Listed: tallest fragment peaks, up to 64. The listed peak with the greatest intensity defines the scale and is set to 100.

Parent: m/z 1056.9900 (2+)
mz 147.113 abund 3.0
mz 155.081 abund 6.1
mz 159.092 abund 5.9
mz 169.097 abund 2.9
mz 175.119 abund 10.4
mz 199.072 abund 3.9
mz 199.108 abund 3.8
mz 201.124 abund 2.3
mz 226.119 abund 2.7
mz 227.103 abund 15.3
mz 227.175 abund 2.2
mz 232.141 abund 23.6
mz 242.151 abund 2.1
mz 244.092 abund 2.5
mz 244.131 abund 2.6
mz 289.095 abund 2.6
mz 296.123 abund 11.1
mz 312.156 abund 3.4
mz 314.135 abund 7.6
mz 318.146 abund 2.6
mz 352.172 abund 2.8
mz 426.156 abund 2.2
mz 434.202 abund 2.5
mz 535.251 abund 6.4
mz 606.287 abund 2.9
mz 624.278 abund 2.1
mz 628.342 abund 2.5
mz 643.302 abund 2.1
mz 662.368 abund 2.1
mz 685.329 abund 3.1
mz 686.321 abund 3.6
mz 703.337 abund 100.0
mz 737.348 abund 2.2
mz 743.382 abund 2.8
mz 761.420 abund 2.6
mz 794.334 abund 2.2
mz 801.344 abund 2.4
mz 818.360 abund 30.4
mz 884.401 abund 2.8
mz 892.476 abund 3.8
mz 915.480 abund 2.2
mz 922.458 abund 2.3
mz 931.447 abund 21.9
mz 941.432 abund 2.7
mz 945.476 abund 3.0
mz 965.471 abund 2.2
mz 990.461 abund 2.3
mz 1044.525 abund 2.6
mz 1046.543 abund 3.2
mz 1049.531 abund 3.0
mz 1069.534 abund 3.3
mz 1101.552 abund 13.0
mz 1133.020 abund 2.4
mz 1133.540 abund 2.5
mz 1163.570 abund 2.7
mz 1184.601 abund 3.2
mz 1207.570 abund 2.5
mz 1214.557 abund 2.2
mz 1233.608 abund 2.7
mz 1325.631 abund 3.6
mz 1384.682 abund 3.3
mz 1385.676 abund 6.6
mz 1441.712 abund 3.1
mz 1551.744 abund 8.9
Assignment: PGYYSPESMGLLDPATSDGR
Reliability: 90%
Alternative assignments: none close
Modifications: none
Molecular formula: C91H137N23O33S
Calculated monoisotopic mass: 2111.9470 Da
Intensity explained: 68%
Ion assignments:
mz 147.113 abund 3.0 = ?
mz 155.081 abund 6.1 = b2
mz 159.092 abund 5.9 = ?
mz 169.097 abund 2.9 = int. PA
mz 175.119 abund 10.4 = y1
mz 199.072 abund 3.9 = ?
mz 199.108 abund 3.8 = int. PE-CO
mz 201.124 abund 2.3 = ?
mz 226.119 abund 2.7 = ?
mz 227.103 abund 15.3 = int. PE
mz 227.175 abund 2.2 = int. LL
mz 232.141 abund 23.6 = y2
mz 242.151 abund 2.1 = ?
mz 244.092 abund 2.5 = ?
mz 244.131 abund 2.6 = ?
mz 289.095 abund 2.6 = ?
mz 296.123 abund 11.1 = int. SPE-H2O
mz 312.156 abund 3.4 = ?
mz 314.135 abund 7.6 = int. SPE
mz 318.146 abund 2.6 = b3
mz 352.172 abund 2.8 = ?
mz 426.156 abund 2.2 = ?
mz 434.202 abund 2.5 = y4
mz 535.251 abund 6.4 = y5
mz 606.287 abund 2.9 = y6
mz 624.278 abund 2.1 = ?
mz 628.342 abund 2.5 = ?
mz 643.302 abund 2.1 = ?
mz 662.368 abund 2.1 = ?
mz 685.329 abund 3.1 = y7-H2O
mz 686.321 abund 3.6 = ?
mz 703.337 abund 100.0 = y7
mz 737.348 abund 2.2 = ?
mz 743.382 abund 2.8 = ?
mz 761.420 abund 2.6 = ?
mz 794.334 abund 2.2 = b7
mz 801.344 abund 2.4 = y8-NH3
mz 818.360 abund 30.4 = y8
mz 884.401 abund 2.8 = ?
mz 892.476 abund 3.8 = ?
mz 915.480 abund 2.2 = ?
mz 922.458 abund 2.3 = ?
mz 931.447 abund 21.9 = y9
mz 941.432 abund 2.7 = ?
mz 945.476 abund 3.0 = ?
mz 965.471 abund 2.2 = ?
mz 990.461 abund 2.3 = ?
mz 1044.525 abund 2.6 = y10
mz 1046.543 abund 3.2 = ?
mz 1049.531 abund 3.0 = ?
mz 1069.534 abund 3.3 = ?
mz 1101.552 abund 13.0 = y11
mz 1133.020 abund 2.4 = ?
mz 1133.540 abund 2.5 = ?
mz 1163.570 abund 2.7 = ?
mz 1184.601 abund 3.2 = ?
mz 1207.570 abund 2.5 = ?
mz 1214.557 abund 2.2 = ?
mz 1233.608 abund 2.7 = ?
mz 1325.631 abund 3.6 = ?
mz 1384.682 abund 3.3 = ?
mz 1385.676 abund 6.6 = ?
mz 1441.712 abund 3.1 = ?
mz 1551.744 abund 8.9 = ?

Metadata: The sample was taken from Homo sapiens. The sample: material: colon mucosa biopsy (sigmoid); clinical group: ulcerative colitis (non-inflamed tissue); method: nanoLC C18, Q Exactive Plus, positive DDA, label-free. Precursor fragmentation: HCD.